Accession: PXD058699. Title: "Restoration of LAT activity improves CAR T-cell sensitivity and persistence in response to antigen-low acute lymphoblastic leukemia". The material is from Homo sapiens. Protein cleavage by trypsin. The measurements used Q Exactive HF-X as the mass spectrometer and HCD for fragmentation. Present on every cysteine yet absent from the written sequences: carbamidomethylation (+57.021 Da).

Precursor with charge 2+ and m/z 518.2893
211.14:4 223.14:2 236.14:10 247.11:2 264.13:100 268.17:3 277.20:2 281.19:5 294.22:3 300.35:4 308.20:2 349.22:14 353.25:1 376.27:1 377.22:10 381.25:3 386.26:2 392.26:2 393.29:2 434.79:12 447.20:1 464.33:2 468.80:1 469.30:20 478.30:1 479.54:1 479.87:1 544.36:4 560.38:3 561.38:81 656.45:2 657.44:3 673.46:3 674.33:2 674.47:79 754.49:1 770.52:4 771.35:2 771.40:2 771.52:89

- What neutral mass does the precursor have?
  Taking the proton mass 1.00728 off the m/z and then multiplying by 2 gives 1034.564 Da.

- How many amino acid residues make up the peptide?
  Its length is 9 residues.

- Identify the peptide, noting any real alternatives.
  S(+79.97)PPLPAVIR(+6.02) (firm, 99%)

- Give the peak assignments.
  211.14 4 int. PL
223.14 2 ?
236.14 10 ?
247.11 2 ?
264.13 100 b3-98
268.17 3 int. PAV
277.20 2 y2-17
281.19 5 y5^2
294.22 3 y2
300.35 4 ?
308.20 2 int. PPL
349.22 14 ?
353.25 1 ?
376.27 1 y3-17
377.22 10 b4-98
381.25 3 int. LPAV
386.26 2 y7^2
392.26 2 ?
393.29 2 y3
434.79 12 y8^2
447.20 1 ?
464.33 2 y4
468.80 1 ?
469.30 20 prec-98^2
478.30 1 ?
479.54 1 ?
479.87 1 ?
544.36 4 y5-17
560.38 3 ?
561.38 81 y5
656.45 2 ?
657.44 3 y6-17
673.46 3 ?
674.33 2 ?
674.47 79 y6
754.49 1 y7-17
770.52 4 ?
771.35 2 ?
771.40 2 ?
771.52 89 y7

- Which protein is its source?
  ATPase MORC2 (MORC2, Q9Y6X9), residues 615 to 623.